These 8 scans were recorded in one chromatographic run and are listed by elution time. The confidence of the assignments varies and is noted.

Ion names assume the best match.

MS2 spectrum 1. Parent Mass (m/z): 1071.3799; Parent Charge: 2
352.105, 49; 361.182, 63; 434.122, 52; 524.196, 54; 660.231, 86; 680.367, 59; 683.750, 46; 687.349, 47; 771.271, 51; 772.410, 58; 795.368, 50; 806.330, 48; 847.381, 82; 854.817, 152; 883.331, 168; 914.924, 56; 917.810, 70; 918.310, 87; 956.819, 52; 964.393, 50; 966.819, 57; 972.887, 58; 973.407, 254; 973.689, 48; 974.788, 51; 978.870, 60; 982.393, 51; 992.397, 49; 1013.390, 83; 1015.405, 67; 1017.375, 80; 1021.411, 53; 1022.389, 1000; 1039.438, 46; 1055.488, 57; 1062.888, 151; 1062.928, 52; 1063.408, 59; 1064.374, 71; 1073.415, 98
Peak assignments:
y3+	361.182
b6+	660.231
b7-H2O+	771.271
y7-H3PO4+	795.368
y14++	854.817
y15++	883.331
b8+	918.310
y17-H3PO4++	978.870
precursor-H3PO4++	1022.389
y9-H3PO4+	1039.438
Sequences that fit:
- SC[Carbamidomethyl]EGPEEESEDDS[Phospho]HLEGR, probability 0.85
- another sequence or form, probability 0.15
Elemental formula: C79H121N24O42PS

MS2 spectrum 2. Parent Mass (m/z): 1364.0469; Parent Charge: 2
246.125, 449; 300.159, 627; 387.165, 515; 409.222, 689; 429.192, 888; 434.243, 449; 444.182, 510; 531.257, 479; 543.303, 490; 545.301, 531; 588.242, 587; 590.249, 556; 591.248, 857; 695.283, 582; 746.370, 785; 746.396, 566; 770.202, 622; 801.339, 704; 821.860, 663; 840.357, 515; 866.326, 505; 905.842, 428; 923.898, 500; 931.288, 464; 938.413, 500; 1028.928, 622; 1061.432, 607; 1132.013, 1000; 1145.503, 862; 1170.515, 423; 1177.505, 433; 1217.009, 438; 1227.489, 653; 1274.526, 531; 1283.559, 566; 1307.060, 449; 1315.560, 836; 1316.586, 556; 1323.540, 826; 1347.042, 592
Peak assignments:
y5+	545.301
y7+	746.370
y21++	1177.505
y22-H2O++	1217.009
b24-H3PO4++	1227.489
Sequences that fit:
- GSMPAYSGNNM[Oxidation]DKSDS[Phospho]ELNSEVAAR isolated at M+1, probability 0.20
- GSMPAYSGNNM[Oxidation]DKS[Phospho]DSELNSEVAAR isolated at M+1, probability 0.10
- another sequence or form, probability 0.70
Too few site-determining ions to place the modification firmly.

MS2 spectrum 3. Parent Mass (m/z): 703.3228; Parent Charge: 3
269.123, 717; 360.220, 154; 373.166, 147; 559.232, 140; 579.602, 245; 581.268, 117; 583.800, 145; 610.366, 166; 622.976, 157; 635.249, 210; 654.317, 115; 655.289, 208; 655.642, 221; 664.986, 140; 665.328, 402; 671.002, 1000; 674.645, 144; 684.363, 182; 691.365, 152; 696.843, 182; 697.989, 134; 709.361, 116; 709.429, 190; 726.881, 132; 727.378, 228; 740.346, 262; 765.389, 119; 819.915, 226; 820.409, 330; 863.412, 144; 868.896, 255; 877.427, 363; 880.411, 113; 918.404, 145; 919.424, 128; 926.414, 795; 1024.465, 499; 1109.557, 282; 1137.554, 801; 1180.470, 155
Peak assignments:
y3+	360.220
y10-H3PO4++	583.800
y5+	610.366
y12-H3PO4++	691.365
y6+	709.429
y13-H3PO4++	726.881
y13-H3PO4++ iso1	727.378
y12++	740.346
y15-H3PO4++	819.915
y15-H3PO4++ iso1	820.409
y15++	868.896
Sequences that fit:
- SGLNGEASKS[Phospho]QEMVHLVNK, probability 0.80
- SGLNGEAS[Phospho]KSQEMVHLVNK, probability 0.10
Too few site-determining ions to place the modification firmly.

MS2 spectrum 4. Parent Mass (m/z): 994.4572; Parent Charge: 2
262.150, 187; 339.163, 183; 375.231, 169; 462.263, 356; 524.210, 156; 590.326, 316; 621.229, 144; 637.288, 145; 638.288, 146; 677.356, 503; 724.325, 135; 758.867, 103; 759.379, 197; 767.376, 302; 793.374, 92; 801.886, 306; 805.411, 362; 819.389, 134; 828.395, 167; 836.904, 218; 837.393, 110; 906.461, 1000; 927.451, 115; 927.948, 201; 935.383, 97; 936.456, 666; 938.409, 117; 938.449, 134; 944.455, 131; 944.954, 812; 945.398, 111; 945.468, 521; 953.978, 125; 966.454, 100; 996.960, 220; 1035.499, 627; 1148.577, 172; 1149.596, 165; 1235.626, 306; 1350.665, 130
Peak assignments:
y2+	262.150
y3+	375.231
y4+	462.263
y5+	590.326
b6-H2O+	621.229
y6+	677.356
y14-NH3++	758.867
y14++	767.376
y15-H3PO4++	801.886
y7+	805.411
y8+	906.461
b9-H2O+	935.383
precursor-H3PO4++	945.468
y9+	1035.499
y10+	1148.577
y11+	1235.626
Sequences that fit:
- LSSS[Phospho]PSNSLETQSQSLSR, probability 0.90
Elemental formula: C76H131N24O36P

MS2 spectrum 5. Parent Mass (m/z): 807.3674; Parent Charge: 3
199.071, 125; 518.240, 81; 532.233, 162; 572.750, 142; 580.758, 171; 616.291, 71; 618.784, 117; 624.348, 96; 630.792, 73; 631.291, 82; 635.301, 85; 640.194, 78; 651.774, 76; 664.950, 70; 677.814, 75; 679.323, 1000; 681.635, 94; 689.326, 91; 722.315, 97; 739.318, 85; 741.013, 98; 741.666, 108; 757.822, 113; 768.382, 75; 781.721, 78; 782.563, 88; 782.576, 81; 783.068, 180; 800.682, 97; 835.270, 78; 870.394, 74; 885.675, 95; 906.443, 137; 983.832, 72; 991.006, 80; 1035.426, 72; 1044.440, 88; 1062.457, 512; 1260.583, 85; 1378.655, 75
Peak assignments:
b6-H3PO4+	624.348
y11++	630.792
y11++ iso1	631.291
b5+	635.301
y12++	679.323
b6+	722.315
y8+	906.443
b18-H2O++	1035.426
b18++	1044.440
b9+	1062.457
y11+	1260.583
Sequences that fit:
- T[Phospho]PSLRSPDQPPPC[Carbamidomethyl]PQFMAQGK isolated at M+1, probability 0.50
- TPSLRS[Phospho]PDQPPPC[Carbamidomethyl]PQFMAQGK isolated at M+1, probability 0.20
- TPS[Phospho]LRSPDQPPPC[Carbamidomethyl]PQFMAQGK isolated at M+1, probability 0.10
- another sequence or form, probability 0.20
Too few site-determining ions to place the modification firmly.

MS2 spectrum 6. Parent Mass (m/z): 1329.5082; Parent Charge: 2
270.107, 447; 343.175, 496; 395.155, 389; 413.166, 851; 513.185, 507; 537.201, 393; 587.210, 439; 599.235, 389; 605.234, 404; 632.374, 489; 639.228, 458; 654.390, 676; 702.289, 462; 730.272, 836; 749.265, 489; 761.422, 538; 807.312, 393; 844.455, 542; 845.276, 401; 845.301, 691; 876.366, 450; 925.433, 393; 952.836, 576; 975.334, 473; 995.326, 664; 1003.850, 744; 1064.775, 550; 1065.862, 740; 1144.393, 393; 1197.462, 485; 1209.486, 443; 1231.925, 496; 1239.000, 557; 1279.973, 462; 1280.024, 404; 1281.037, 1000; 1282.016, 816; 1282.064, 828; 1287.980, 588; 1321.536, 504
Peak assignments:
b6+	537.201
y15-H3PO4++	876.366
precursor-H3PO4++	1280.024
Sequences that fit:
- DGYGGSRDSYSSSRSDLYS[Phospho]SC[Carbamidomethyl]DR isolated at M+1, probability 0.20
- DGYGGSRDSYSSSRS[Phospho]DLYSSC[Carbamidomethyl]DR isolated at M+1, probability 0.05
- DGYGGSRDSYS[Phospho]SSRSDLYSSC[Carbamidomethyl]DR isolated at M+1, probability 0.05
- DGYGGSRDSYSSS[Phospho]RSDLYSSC[Carbamidomethyl]DR isolated at M+1, probability 0.05
- another sequence or form, probability 0.65
Too few site-determining ions to place the modification firmly.

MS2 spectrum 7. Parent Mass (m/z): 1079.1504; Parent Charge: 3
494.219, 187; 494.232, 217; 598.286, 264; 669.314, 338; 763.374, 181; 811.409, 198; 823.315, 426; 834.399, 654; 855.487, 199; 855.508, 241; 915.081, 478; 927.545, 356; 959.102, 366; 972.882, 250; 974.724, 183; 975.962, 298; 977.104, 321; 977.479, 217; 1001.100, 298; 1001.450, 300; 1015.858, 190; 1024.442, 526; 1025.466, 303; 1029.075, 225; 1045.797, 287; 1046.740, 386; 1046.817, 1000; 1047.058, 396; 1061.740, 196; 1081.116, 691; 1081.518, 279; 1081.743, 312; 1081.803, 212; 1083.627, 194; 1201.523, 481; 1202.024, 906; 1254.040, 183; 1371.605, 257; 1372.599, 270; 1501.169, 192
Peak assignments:
y5+	494.219
b15++	811.409
y9+	834.399
b8+	855.508
b21++	1201.523
b21++ iso1	1202.024
b25++	1371.605
Sequences that fit:
- KLPPPPPQAPPEEENES[Phospho]EPEEPSGVEGAAF, probability 0.60
- another sequence or form, probability 0.40

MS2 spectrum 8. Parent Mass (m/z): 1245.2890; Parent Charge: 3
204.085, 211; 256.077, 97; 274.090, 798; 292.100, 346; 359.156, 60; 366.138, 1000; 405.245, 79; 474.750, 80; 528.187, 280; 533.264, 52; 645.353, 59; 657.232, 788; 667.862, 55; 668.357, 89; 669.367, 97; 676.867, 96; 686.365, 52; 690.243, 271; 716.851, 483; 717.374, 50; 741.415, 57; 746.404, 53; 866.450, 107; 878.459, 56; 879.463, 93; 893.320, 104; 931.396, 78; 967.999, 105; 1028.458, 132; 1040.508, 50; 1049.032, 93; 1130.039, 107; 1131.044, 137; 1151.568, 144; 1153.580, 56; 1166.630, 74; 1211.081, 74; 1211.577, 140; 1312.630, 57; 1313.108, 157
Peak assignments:
b4+	359.156
y14-H3PO4++	667.862
b7-H2O+	668.357
b7+	686.365
y14++	716.851
y17++	878.459
y9+	931.396
y10+	1028.458
b23++	1151.568
b12+	1211.577
Sequences that fit:
- SVDGLTLSPDPEERPGAEGAPLLPPPLPPPS[Phospho]PPGSGR, probability 0.45
- SVDGLTLSPDPEERPGAEGAPLLPPPLPPPSPPGS[Phospho]GR, probability 0.15
- another sequence or form, probability 0.40
Too few site-determining ions to place the modification firmly.

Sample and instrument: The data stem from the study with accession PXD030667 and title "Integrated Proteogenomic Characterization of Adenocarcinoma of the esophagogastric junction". Taxonomy: Homo sapiens. Proteogenomic study of adenocarcinoma of the esophagogastric junction (AEG), profiling the proteome and phosphoproteome of tumor tissues and paired normal adjacent tissues from 103 untreated patients. Tumor versus normal differences and proteomic subtypes of tumors were examined. Tissue ground in liquid nitrogen, Triton X-100 lysis, TCA precipitation, trypsin digestion; IMAC phosphopeptide enrichment for phosphoproteome; nanoElute nanoLC on 25 cm C18 column, timsTOF Pro in PASEF mode. Peptides were generated by digestion with trypsin.